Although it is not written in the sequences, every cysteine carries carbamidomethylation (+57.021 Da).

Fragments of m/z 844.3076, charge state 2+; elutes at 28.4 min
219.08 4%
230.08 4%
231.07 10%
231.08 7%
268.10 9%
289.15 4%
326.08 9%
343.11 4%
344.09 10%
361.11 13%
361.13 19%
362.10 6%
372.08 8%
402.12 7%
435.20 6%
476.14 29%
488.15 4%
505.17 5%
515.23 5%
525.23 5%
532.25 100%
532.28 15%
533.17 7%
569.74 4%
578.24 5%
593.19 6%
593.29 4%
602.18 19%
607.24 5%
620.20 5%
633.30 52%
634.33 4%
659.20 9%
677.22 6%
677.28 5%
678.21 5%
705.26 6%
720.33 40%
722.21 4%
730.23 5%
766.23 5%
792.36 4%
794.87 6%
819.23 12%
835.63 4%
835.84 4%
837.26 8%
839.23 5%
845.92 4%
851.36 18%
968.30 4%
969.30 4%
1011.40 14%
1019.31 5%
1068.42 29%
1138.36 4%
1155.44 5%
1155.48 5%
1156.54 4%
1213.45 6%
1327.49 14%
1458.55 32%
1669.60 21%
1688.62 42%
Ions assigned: 532.25 [y4], 633.30 [y5], 720.33 [y6], 1458.55 [y13], 476.14 [b4], 1068.42 [y9], 602.18 [b6-H2O], 851.36 [y7], 1327.49 [y12], 1011.40 [y8], 361.11 [b3], 819.23 [b8-H2O], 344.09 [b3-NH3], 659.20 [b7-H2O], 837.26 [b8], 533.17 [b5], 677.22 [b7], 362.10 [int. DMD], 435.20 [y3], 505.17 [a5], 515.23 [y4-NH3], 578.24 [y10²⁺], 1155.48 [y10], 620.20 [b6], 343.11 [b3-H2O], 969.30 [b9+i], 230.08 [b2], 968.30 [b9], 1138.36 [b11-H2O]
Assignment: NDMDGSGCMSTPEMR
Confidence: firm
Chemical formula: C62H102N20O27S4; Intensity explained: 64%; Order not fixed by the main ion series: N1-D2, E13-R15

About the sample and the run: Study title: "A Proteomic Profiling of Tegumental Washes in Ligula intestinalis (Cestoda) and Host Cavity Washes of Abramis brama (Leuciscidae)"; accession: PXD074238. The sample: extract: PBS wash with protease inhibitors. The digesting enzyme was trypsin. Spectra were acquired on timsTOF Pro.